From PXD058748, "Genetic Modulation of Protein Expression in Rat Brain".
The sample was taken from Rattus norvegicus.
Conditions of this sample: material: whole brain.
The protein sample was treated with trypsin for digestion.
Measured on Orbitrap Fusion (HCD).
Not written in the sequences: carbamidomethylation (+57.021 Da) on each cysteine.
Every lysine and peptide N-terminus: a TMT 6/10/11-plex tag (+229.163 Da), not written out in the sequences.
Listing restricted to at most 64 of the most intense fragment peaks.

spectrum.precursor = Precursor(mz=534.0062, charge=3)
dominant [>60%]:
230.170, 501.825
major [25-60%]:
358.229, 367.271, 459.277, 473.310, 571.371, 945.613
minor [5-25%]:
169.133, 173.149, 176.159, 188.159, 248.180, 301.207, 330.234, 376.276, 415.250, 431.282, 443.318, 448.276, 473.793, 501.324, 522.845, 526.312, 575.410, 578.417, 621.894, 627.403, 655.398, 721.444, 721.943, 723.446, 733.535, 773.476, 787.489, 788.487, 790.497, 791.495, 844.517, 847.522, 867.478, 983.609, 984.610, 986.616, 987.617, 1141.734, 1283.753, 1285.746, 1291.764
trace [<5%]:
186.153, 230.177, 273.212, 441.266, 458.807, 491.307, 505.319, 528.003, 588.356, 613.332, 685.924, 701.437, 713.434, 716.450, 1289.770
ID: QTPVPDKK, almost certain, 99%
Modifications: only the fixed ones | Intensity explained: 49% | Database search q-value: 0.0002 | Precursor neutral mass: 1598.997 Da
Interpreted peaks: 230.17 [tag ion], 330.23 [a1+], 358.23 [b1+], 367.27 [y2++], 376.28 [y1+], 431.28 [a2+], 441.27 [b2-H2O+], 459.28 [b2+], 473.31 [y4++], 522.85 [y5++], 528.00 [precursor-H2O+++], 571.37 [y6++], 621.89 [y7++], 627.40 [a4+], 655.40 [b4+], 733.54 [y2+], 867.48 [b6+], 945.61 [y4+], 1141.73 [y6+]